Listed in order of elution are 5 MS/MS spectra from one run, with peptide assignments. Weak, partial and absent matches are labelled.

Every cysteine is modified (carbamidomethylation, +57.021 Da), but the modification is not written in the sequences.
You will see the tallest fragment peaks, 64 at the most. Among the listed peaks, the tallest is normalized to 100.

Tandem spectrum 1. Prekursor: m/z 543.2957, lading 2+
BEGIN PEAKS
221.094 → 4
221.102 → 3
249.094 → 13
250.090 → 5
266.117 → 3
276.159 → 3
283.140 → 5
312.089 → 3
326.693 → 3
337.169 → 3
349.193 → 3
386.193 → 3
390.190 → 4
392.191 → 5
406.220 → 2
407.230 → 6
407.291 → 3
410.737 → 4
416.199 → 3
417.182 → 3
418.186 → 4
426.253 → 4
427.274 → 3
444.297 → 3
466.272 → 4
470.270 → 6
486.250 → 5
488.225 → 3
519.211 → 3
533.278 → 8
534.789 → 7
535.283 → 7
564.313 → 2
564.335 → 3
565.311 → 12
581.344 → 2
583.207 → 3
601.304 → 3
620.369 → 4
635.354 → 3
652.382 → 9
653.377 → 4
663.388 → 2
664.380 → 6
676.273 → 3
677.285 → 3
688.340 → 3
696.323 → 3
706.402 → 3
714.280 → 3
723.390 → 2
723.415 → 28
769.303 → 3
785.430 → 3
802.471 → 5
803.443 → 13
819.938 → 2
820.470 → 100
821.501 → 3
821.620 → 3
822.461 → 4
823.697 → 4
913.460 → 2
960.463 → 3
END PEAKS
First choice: QHPAAHGVLR
Chance of being right: 0.99
Explained intensity: 52%
Backbone bonds with an ion: 4 of 9
Labelled peaks:
BEGIN PEAKS
221.094 → 4 (?)
221.102 → 3 (?)
249.094 → 13 (b2-NH3)
250.090 → 5 (?)
266.117 → 3 (b2)
276.159 → 3 (?)
283.140 → 5 (?)
312.089 → 3 (?)
326.693 → 3 (y6++)
337.169 → 3 (?)
349.193 → 3 (?)
386.193 → 3 (?)
390.190 → 4 (?)
392.191 → 5 (?)
406.220 → 2 (?)
407.230 → 6 (?)
407.291 → 3 (?)
410.737 → 4 (y8++)
416.199 → 3 (b4-H2O)
417.182 → 3 (b4-NH3)
418.186 → 4 (?)
426.253 → 4 (?)
427.274 → 3 (?)
444.297 → 3 (?)
466.272 → 4 (?)
470.270 → 6 (?)
486.250 → 5 (?)
488.225 → 3 (b5-NH3)
519.211 → 3 (?)
533.278 → 8 (internal-PAAHGV)
534.789 → 7 (?)
535.283 → 7 (?)
564.313 → 2 (y5-NH3)
564.335 → 3 (?)
565.311 → 12 (?)
581.344 → 2 (y5)
583.207 → 3 (?)
601.304 → 3 (?)
620.369 → 4 (?)
635.354 → 3 (y6-NH3)
652.382 → 9 (y6)
653.377 → 4 (?)
663.388 → 2 (?)
664.380 → 6 (?)
676.273 → 3 (?)
677.285 → 3 (?)
688.340 → 3 (?)
696.323 → 3 (?)
706.402 → 3 (?)
714.280 → 3 (?)
723.390 → 2 (?)
723.415 → 28 (y7)
769.303 → 3 (?)
785.430 → 3 (?)
802.471 → 5 (?)
803.443 → 13 (y8-NH3)
819.938 → 2 (?)
820.470 → 100 (y8)
821.501 → 3 (?)
821.620 → 3 (?)
822.461 → 4 (?)
823.697 → 4 (?)
913.460 → 2 (?)
960.463 → 3 (?)
END PEAKS

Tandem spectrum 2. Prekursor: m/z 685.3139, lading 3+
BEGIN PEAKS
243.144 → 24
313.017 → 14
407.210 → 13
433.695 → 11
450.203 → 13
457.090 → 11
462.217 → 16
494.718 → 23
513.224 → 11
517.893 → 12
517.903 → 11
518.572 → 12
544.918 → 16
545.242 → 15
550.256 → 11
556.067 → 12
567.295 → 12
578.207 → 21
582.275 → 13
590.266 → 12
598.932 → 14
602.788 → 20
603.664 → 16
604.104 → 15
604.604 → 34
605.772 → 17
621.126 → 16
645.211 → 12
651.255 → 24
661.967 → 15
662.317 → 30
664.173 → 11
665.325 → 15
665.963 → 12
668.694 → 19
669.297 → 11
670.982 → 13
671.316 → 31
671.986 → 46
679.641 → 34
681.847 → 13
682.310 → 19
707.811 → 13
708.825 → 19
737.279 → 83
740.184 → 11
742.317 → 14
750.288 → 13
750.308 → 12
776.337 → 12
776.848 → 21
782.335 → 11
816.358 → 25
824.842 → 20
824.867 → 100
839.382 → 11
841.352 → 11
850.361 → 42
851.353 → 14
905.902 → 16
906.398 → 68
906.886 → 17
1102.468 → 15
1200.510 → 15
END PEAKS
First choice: AK(carb)YPHDVVNHLSCDEAR
Chance of being right: 0.35
Labelled peaks:
BEGIN PEAKS
243.144 → 24 (b2)
313.017 → 14 (?)
407.210 → 13 (?)
433.695 → 11 (?)
450.203 → 13 (?)
457.090 → 11 (?)
462.217 → 16 (?)
494.718 → 23 (?)
513.224 → 11 (?)
517.893 → 12 (?)
517.903 → 11 (?)
518.572 → 12 (?)
544.918 → 16 (?)
545.242 → 15 (?)
550.256 → 11 (?)
556.067 → 12 (?)
567.295 → 12 (?)
578.207 → 21 (?)
582.275 → 13 (?)
590.266 → 12 (?)
598.932 → 14 (?)
602.788 → 20 (b10++)
603.664 → 16 (?)
604.104 → 15 (?)
604.604 → 34 (y15+++)
605.772 → 17 (?)
621.126 → 16 (?)
645.211 → 12 (?)
651.255 → 24 (?)
661.967 → 15 (?)
662.317 → 30 (internal-PHDVVN)
664.173 → 11 (?)
665.325 → 15 (?)
665.963 → 12 (?)
668.694 → 19 (?)
669.297 → 11 (?)
670.982 → 13 (?)
671.316 → 31 (?)
671.986 → 46 (?)
679.641 → 34 (p-NH3+++)
681.847 → 13 (?)
682.310 → 19 (?)
707.811 → 13 (y12++)
708.825 → 19 (?)
737.279 → 83 (y6)
740.184 → 11 (?)
742.317 → 14 (?)
750.288 → 13 (?)
750.308 → 12 (?)
776.337 → 12 (y13++)
776.848 → 21 (?)
782.335 → 11 (?)
816.358 → 25 (y14-NH3++)
824.842 → 20 (?)
824.867 → 100 (y14++)
839.382 → 11 (?)
841.352 → 11 (?)
850.361 → 42 (y7)
851.353 → 14 (?)
905.902 → 16 (?)
906.398 → 68 (y15++)
906.886 → 17 (?)
1102.468 → 15 (?)
1200.510 → 15 (?)
END PEAKS

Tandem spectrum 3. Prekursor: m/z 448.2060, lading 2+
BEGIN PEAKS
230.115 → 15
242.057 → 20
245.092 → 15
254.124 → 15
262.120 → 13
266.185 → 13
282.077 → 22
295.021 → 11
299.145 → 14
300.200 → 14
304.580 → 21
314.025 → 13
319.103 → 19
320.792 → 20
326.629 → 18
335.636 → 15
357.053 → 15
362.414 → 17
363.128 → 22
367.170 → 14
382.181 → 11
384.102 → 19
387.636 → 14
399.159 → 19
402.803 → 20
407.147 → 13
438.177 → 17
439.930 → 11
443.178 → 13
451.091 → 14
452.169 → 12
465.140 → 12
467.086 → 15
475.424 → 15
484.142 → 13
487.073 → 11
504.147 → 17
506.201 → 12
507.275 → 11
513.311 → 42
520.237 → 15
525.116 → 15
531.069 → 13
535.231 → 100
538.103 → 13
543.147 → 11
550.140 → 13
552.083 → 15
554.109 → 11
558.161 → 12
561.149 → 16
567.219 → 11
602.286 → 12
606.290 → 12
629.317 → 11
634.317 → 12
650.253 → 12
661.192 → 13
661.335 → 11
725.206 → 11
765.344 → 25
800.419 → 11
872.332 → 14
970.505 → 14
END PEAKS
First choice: FNVPMCK
Chance of being right: 0.90
Explained intensity: 15%
Backbone bonds with an ion: 3 of 6
Labelled peaks:
BEGIN PEAKS
230.115 → 15 (?)
242.057 → 20 (?)
245.092 → 15 (b2-NH3)
254.124 → 15 (?)
262.120 → 13 (b2)
266.185 → 13 (?)
282.077 → 22 (?)
295.021 → 11 (?)
299.145 → 14 (?)
300.200 → 14 (?)
304.580 → 21 (?)
314.025 → 13 (?)
319.103 → 19 (?)
320.792 → 20 (?)
326.629 → 18 (?)
335.636 → 15 (?)
357.053 → 15 (?)
362.414 → 17 (?)
363.128 → 22 (?)
367.170 → 14 (?)
382.181 → 11 (?)
384.102 → 19 (?)
387.636 → 14 (?)
399.159 → 19 (?)
402.803 → 20 (?)
407.147 → 13 (?)
438.177 → 17 (y3)
439.930 → 11 (?)
443.178 → 13 (?)
451.091 → 14 (?)
452.169 → 12 (?)
465.140 → 12 (?)
467.086 → 15 (?)
475.424 → 15 (?)
484.142 → 13 (?)
487.073 → 11 (?)
504.147 → 17 (?)
506.201 → 12 (?)
507.275 → 11 (?)
513.311 → 42 (?)
520.237 → 15 (?)
525.116 → 15 (?)
531.069 → 13 (?)
535.231 → 100 (y4)
538.103 → 13 (?)
543.147 → 11 (?)
550.140 → 13 (?)
552.083 → 15 (?)
554.109 → 11 (?)
558.161 → 12 (?)
561.149 → 16 (?)
567.219 → 11 (?)
602.286 → 12 (?)
606.290 → 12 (?)
629.317 → 11 (?)
634.317 → 12 (y5)
650.253 → 12 (?)
661.192 → 13 (?)
661.335 → 11 (?)
725.206 → 11 (?)
765.344 → 25 (?)
800.419 → 11 (?)
872.332 → 14 (?)
970.505 → 14 (?)
END PEAKS

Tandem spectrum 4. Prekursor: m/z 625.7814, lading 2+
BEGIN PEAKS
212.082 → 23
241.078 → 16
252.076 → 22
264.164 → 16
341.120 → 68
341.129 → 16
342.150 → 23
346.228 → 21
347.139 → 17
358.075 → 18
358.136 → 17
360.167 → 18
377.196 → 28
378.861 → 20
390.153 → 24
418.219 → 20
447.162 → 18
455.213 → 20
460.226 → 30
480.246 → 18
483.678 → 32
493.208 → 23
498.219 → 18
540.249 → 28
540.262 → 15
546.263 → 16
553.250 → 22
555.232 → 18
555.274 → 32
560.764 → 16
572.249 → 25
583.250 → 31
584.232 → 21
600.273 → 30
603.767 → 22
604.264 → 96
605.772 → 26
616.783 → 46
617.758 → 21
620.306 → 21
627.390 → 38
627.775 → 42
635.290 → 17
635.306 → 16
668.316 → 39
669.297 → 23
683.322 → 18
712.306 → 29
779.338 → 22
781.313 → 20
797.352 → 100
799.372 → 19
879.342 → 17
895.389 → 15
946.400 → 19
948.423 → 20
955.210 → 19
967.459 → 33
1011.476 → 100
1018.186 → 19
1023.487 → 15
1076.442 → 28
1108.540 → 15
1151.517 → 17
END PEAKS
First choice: CPT(-h2o)LEQYAMR
Chance of being right: 0.45
Labelled peaks:
BEGIN PEAKS
212.082 → 23 (?)
241.078 → 16 (?)
252.076 → 22 (?)
264.164 → 16 (?)
341.120 → 68 (?)
341.129 → 16 (b3)
342.150 → 23 (?)
346.228 → 21 (?)
347.139 → 17 (?)
358.075 → 18 (?)
358.136 → 17 (?)
360.167 → 18 (y3-NH3)
377.196 → 28 (y3)
378.861 → 20 (?)
390.153 → 24 (?)
418.219 → 20 (?)
447.162 → 18 (?)
455.213 → 20 (?)
460.226 → 30 (?)
480.246 → 18 (?)
483.678 → 32 (?)
493.208 → 23 (?)
498.219 → 18 (?)
540.249 → 28 (?)
540.262 → 15 (y4)
546.263 → 16 (?)
553.250 → 22 (?)
555.232 → 18 (?)
555.274 → 32 (?)
560.764 → 16 (?)
572.249 → 25 (?)
583.250 → 31 (b5)
584.232 → 21 (?)
600.273 → 30 (?)
603.767 → 22 (?)
604.264 → 96 (?)
605.772 → 26 (?)
616.783 → 46 (p-H2O++)
617.758 → 21 (?)
620.306 → 21 (?)
627.390 → 38 (?)
627.775 → 42 (?)
635.290 → 17 (?)
635.306 → 16 (?)
668.316 → 39 (y5)
669.297 → 23 (?)
683.322 → 18 (?)
712.306 → 29 (?)
779.338 → 22 (y6-H2O)
781.313 → 20 (?)
797.352 → 100 (y6)
799.372 → 19 (?)
879.342 → 17 (?)
895.389 → 15 (?)
946.400 → 19 (?)
948.423 → 20 (?)
955.210 → 19 (?)
967.459 → 33 (?)
1011.476 → 100 (?)
1018.186 → 19 (?)
1023.487 → 15 (?)
1076.442 → 28 (b9)
1108.540 → 15 (?)
1151.517 → 17 (?)
END PEAKS

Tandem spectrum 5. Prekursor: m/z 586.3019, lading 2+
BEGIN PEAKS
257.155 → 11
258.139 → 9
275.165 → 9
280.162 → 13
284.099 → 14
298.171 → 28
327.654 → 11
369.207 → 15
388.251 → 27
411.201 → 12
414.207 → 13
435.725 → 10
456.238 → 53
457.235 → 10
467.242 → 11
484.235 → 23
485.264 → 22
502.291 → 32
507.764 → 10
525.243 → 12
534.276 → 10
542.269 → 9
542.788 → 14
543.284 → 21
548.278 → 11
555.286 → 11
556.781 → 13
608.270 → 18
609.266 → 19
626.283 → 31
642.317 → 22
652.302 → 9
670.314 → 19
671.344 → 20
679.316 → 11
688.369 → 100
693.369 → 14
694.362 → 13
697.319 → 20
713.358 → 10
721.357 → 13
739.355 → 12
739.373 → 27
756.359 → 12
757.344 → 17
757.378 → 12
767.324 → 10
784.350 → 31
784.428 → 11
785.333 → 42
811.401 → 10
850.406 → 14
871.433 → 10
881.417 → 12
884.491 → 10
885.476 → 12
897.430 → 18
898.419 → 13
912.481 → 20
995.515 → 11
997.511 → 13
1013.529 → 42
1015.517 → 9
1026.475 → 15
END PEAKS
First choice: SAET(-h2o)LWNIQK
Chance of being right: 0.70
Competing matches: SAE(-h2o)TLWNIQK [0.20]
Positional isomers that this scan does not fully resolve.
Labelled peaks, assuming the first:
BEGIN PEAKS
257.155 → 11 (?)
258.139 → 9 (y2-NH3)
275.165 → 9 (y2)
280.162 → 13 (?)
284.099 → 14 (?)
298.171 → 28 (?)
327.654 → 11 (?)
369.207 → 15 (?)
388.251 → 27 (y3)
411.201 → 12 (?)
414.207 → 13 (internal-LWN)
435.725 → 10 (?)
456.238 → 53 (a5)
457.235 → 10 (?)
467.242 → 11 (?)
484.235 → 23 (b5)
485.264 → 22 (y4-NH3)
502.291 → 32 (y4)
507.764 → 10 (?)
525.243 → 12 (?)
534.276 → 10 (y9-NH3++)
542.269 → 9 (internal-WNIQ)
542.788 → 14 (y9++)
543.284 → 21 (?)
548.278 → 11 (?)
555.286 → 11 (?)
556.781 → 13 (?)
608.270 → 18 (?)
609.266 → 19 (?)
626.283 → 31 (?)
642.317 → 22 (a6)
652.302 → 9 (b6-H2O)
670.314 → 19 (b6)
671.344 → 20 (y5-NH3)
679.316 → 11 (?)
688.369 → 100 (y5)
693.369 → 14 (?)
694.362 → 13 (?)
697.319 → 20 (?)
713.358 → 10 (?)
721.357 → 13 (?)
739.355 → 12 (?)
739.373 → 27 (?)
756.359 → 12 (a7)
757.344 → 17 (?)
757.378 → 12 (?)
767.324 → 10 (b7-NH3)
784.350 → 31 (b7)
784.428 → 11 (y6-NH3)
785.333 → 42 (?)
811.401 → 10 (?)
850.406 → 14 (?)
871.433 → 10 (?)
881.417 → 12 (?)
884.491 → 10 (y7)
885.476 → 12 (?)
897.430 → 18 (b8)
898.419 → 13 (?)
912.481 → 20 (?)
995.515 → 11 (y8-H2O)
997.511 → 13 (?)
1013.529 → 42 (y8)
1015.517 → 9 (?)
1026.475 → 15 (?)
END PEAKS

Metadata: Conditions of this sample: organism: Macaca fascicularis; material: sperm. The digest was prepared with trypsin. The mass spectrometer was timsTOF Pro.